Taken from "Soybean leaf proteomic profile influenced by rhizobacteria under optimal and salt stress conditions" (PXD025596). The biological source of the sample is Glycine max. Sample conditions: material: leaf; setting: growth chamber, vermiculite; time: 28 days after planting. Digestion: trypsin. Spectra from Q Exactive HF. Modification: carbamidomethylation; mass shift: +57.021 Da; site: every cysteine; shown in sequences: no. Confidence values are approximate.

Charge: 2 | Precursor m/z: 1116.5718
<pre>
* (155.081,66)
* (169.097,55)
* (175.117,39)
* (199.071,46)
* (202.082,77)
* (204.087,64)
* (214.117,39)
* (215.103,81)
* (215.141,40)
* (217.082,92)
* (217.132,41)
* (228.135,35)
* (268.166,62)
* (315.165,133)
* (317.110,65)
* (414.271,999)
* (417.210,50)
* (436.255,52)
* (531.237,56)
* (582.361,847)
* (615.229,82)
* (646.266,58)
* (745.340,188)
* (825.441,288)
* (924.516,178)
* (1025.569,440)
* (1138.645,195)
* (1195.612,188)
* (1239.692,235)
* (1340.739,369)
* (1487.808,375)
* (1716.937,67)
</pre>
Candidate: VDTDSNLFTTITVNEPAPGLK
Match confidence: very high
Formula: C98H158N24O35
Monoisotopic mass: 2231.1321 Da
Precursor error: -1.4 ppm
Neutral mass: 2231.129 Da
Ion assignments: 155.081 (int. PG) | 169.097 (int. PA) | 199.071 (int. DT-H2O) | 202.082 (int. SN) | 214.117 (int. VN) | 215.103 (b2) | 217.082 (int. DT) | 228.135 (int. NL) | 268.166 (int. PGL) | 315.165 (int. SNL) | 317.110 (int. DSN) | 414.271 (y4) | 436.255 (int. PAPGL) | 582.361 (y6) | 615.229 (b6-NH3) | 745.340 (b7) | 825.441 (y8) | 924.516 (y9) | 1025.569 (y10) | 1138.645 (y11) | 1239.692 (y12) | 1340.739 (y13) | 1487.808 (y14)